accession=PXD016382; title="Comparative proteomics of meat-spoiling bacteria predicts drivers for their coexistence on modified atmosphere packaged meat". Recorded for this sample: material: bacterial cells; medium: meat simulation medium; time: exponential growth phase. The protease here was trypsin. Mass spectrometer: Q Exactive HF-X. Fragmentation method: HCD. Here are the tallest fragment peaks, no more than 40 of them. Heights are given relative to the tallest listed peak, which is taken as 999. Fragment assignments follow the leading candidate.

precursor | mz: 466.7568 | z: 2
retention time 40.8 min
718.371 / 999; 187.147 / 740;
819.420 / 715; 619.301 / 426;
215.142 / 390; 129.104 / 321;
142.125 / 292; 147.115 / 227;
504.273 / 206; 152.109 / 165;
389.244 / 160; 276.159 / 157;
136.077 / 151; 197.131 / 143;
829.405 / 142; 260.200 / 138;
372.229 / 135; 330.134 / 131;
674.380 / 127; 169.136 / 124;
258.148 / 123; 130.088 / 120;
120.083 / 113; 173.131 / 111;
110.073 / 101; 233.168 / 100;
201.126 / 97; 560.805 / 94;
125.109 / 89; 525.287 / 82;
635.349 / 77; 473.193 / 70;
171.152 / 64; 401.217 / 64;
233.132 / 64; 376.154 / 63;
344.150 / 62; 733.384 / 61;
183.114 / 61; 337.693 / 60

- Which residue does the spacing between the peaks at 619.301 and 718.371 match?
  The match is valine (V): gap 99.070, residue mass 99.068.

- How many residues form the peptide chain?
  8 residues.

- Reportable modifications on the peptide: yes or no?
  No, none.

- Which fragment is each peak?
  147.12,y1
276.16,y2
389.24,y3
504.27,y4
619.30,y5
718.37,y6
819.42,y7
215.14,b2
129.10,y1-18
130.09,y1-17
258.15,y2-18
197.13,b2-18
187.15,a2
173.13,internal TV-28
183.11,internal TV-18
201.13,internal TV
330.13,internal VDD
344.15,internal DDL
473.19,internal DDLE

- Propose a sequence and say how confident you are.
  LTVDDLEK
ID confidence: near certain

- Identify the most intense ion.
  m/z: 718.371 | Ion: y6 | Description: the last 6 residues (VDDLEK), charge 1+

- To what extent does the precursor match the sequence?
  The deviation from the calculated m/z of 466.7504 is +13.7 ppm.

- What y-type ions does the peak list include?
  y1, y2, y3, y4, y5, y6 and y7.

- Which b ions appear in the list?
  b2.